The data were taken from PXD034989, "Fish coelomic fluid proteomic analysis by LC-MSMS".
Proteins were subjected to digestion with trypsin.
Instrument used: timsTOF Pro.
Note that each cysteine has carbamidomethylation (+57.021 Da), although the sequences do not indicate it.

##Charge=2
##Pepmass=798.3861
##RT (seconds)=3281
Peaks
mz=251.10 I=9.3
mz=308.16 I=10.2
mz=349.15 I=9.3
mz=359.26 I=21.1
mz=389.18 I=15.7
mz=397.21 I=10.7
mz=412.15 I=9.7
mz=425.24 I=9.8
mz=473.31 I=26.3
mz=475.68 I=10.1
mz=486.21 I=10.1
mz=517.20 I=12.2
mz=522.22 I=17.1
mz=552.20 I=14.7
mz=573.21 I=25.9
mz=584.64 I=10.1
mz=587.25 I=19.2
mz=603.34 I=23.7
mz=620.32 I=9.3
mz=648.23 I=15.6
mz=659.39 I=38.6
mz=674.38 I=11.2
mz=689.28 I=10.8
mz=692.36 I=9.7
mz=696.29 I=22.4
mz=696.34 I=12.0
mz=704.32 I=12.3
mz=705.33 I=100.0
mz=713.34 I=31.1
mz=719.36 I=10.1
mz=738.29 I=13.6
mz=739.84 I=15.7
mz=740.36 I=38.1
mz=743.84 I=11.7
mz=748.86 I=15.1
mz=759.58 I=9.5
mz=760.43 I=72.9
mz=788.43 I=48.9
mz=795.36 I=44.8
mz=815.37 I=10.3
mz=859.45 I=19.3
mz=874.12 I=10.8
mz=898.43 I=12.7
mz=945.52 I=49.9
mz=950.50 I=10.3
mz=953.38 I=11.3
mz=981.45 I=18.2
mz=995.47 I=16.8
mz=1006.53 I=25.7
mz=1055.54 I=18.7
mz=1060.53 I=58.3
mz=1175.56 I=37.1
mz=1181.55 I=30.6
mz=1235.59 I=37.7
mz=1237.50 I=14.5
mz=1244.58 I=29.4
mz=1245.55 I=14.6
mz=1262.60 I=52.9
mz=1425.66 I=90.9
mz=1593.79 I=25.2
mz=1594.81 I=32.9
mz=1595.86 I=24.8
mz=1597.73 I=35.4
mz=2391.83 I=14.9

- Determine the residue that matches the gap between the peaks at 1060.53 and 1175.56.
  The residue matching the gap of 115.03 is aspartate (D), residue mass 115.03.

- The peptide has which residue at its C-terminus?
  Lysine [K].

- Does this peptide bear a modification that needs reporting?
  Negative.

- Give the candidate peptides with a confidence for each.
  VAYSDDGQTWNLVK
Estimated confidence: 99%

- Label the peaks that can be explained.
  1425.66 y12 | 760.43 y6 | 1060.53 y9 | 1262.60 y11 | 945.52 y8 | 659.39 y5 | 1175.56 y10 | 713.34 y12^2+ | 1244.58 y11-18 | 473.31 y4 | 359.26 y3 | 739.84 y13-18^2+ | 748.86 y13^2+ | 1237.50 b11 | 704.32 y12-18^2+

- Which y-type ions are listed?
  y3, y4, y5, y6, y8, y9, y10, y11, y12 and y13.

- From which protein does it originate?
  Milk fat globule EGF and factor V/VIII domain containing (MFGE8, A0A8K9X284, Oncorhynchus mykiss), residues 437 to 450; number of other genes with the same peptide: 3.